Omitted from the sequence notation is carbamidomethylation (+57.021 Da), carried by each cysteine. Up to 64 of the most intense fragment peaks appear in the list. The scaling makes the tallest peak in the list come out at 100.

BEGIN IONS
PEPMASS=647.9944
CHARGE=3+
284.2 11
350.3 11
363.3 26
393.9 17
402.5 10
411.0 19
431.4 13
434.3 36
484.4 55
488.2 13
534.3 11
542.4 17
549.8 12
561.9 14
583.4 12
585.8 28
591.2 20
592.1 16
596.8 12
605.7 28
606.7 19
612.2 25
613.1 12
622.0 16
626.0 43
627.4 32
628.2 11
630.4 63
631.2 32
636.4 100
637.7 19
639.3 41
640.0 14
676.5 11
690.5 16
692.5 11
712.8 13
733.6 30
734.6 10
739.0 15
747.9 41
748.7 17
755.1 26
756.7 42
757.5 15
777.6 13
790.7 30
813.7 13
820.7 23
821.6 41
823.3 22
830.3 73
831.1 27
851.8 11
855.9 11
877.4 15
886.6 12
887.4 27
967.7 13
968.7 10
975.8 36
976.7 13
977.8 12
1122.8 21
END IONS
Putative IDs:
  GLLFSDQTLFSGNQASTR (confident)
Calculated monoisotopic mass: 1940.9592 Da
Explained intensity: 37%
Backbone bonds with an ion: 9 of 17
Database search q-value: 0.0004
Precursor neutral mass: 1940.961 Da
Annotation: 284.2 (b3); 363.3 (y3); 411.0 (y8^2+); 431.4 (b4); 434.3 (y4); 484.4 (y9^2+); 561.9 (b10^2+); 605.7 (b11^2+); 676.5 (y6); 733.6 (y7); 734.6 (y7 M+1); 755.1 (b14^2+); 756.7 (y14^2+); 790.7 (b15^2+); 820.7 (y8); 830.3 (y15^2+); 886.6 (y16^2+); 967.7 (y9); 968.7 (y9 M+1); 975.8 (b9); 976.7 (b9 M+1); 1122.8 (b10)

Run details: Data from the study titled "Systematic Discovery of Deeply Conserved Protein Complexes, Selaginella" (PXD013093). The origin of the sample is Selaginella moellendorffii. Sample conditions: run type: fraction series; material: green tissue; extract: native protein extract, size exclusion chromatography; fraction: SEC fraction 33. Cleaved with trypsin. MS used: Orbitrap Fusion Lumos. Expect fragment mass errors of up to 0.5 m/z.